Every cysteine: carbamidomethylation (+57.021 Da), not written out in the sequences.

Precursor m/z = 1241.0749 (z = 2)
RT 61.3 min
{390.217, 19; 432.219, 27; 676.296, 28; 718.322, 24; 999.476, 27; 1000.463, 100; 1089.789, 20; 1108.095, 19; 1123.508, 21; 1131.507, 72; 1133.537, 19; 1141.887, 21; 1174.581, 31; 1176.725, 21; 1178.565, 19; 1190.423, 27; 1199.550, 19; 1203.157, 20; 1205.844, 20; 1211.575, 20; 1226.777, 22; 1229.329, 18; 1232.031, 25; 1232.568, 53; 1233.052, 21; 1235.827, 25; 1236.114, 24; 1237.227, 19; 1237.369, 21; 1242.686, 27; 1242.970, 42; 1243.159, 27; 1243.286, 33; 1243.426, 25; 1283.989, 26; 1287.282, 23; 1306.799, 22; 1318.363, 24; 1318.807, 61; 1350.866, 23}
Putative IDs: {"EQQNAFYEILNMPNLN(deam)EEQR": "weak, 40%", "EQQNAFYEILNMPNLNEEQ(deam)R": "very weak, 5%", "anything else": "weak, 55%"}
Positional isomers that this scan does not fully resolve.
Neutral mass: 2480.135 Da
Peak labels (best match): y3 (432.219) | y5 (676.296) | b6 (718.322) | y8 (1000.463) | b9 (1123.508) | y9 (1131.507) | precursor-17(2+) (1232.568)

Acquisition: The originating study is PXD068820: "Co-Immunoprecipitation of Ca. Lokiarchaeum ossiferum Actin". Sample source (organism): Candidatus Lokiarchaeum ossiferum. Experimental condition: material: formaldehyde-crosslinked cell lysate; treatment: anti-Lokiactin antibody pull-down; extract: immunoprecipitation, on-bead digest. The protein sample was treated with trypsin for digestion. Analysis was carried out on timsTOF HT.